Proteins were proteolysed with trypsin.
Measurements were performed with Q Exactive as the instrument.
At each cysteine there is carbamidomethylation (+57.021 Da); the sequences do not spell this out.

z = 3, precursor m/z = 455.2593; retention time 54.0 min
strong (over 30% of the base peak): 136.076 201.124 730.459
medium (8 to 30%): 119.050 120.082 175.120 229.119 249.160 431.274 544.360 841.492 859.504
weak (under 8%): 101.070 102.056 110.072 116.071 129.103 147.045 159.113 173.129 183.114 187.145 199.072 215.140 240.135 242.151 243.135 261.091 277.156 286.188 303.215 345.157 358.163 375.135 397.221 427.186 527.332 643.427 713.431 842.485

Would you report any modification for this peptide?
No, nothing to report.

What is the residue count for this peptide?
11 residues in total.

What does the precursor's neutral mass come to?
That works out to 1362.756 Da: (m/z − 1.00728) × 3.

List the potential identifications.
YLDLESVLQKR [0.99]

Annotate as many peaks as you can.
101.070 immonium Q, 102.056 immonium E, 136.076 immonium Y, 175.120 y1, 201.124 internal LD-CO, 215.140 internal LE-CO, 229.119 internal LD, 242.151 internal LQ, 243.135 internal LE, 249.160 a2, 277.156 b2, 286.188 y2-NH3, 303.215 y2, 358.163 internal DLE, 431.274 y3, 527.332 y4-NH3, 544.360 y4, 643.427 y5, 713.431 y6-NH3, 730.459 y6, 841.492 y7-H2O, 859.504 y7